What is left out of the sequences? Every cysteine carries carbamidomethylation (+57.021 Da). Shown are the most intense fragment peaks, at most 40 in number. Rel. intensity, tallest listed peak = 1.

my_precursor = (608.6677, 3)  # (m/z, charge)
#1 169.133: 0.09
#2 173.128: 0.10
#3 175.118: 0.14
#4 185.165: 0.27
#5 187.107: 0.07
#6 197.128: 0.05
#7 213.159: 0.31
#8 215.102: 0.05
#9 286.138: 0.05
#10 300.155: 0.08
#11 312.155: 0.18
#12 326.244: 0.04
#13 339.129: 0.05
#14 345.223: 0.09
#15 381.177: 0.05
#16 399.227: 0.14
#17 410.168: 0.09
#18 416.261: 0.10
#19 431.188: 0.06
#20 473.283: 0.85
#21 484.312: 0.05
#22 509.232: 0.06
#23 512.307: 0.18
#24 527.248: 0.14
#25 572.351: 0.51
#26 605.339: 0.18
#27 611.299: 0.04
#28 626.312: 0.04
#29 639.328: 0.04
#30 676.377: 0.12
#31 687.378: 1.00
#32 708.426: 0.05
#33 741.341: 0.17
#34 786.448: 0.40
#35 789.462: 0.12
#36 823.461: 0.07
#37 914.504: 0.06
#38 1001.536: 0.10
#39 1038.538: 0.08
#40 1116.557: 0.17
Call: VLIGEPVDSQVDVGAAVR
Reliability: confident, 99%
Next best: none
Chemical formula: C79H134N22O27 | Calculated monoisotopic mass: 1822.9789 Da | Share of listed intensity explained: 80% | Backbone bonds with an ion: 13 of 17 | From protein: Fumarylacetoacetase-like C-terminal domain-containing protein (SMACR_01852, A0A8S9A0D3) | Protein positions: 18-35 | Residues whose order the peaks leave open: V1-L2, G4-E5, P6-V7, A16-V17
Peak identities:
internal-PV-CO 169.133
y1 175.118
a2 185.165
internal-VD-CO 187.107
internal-PV 197.128
b2 213.159
internal-VD 215.102
internal-IGE 300.155
internal-PVD 312.155
b3 326.244
y3 345.223
y4 416.261
y5 473.283
a5 484.312
b5 512.307
internal-PVDSQ 527.248
y6 572.351
internal-PVDSQV 626.312
y7 687.378
b7 708.426
y8 786.448
b8 823.461
y9 914.504
y10 1001.536
b10 1038.538
y11 1116.557

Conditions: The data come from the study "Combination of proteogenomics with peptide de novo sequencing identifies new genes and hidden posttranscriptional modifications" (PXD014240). Biological source: Sordaria macrospora. Experimental condition: strain: R19027 (wild type); genotype: wild type; genome: PRJNA391581; material: mycelium; time: 7 days; medium: BMM liquid medium; method: trypsin digestion, pH 8. Proteolysis was carried out with trypsin.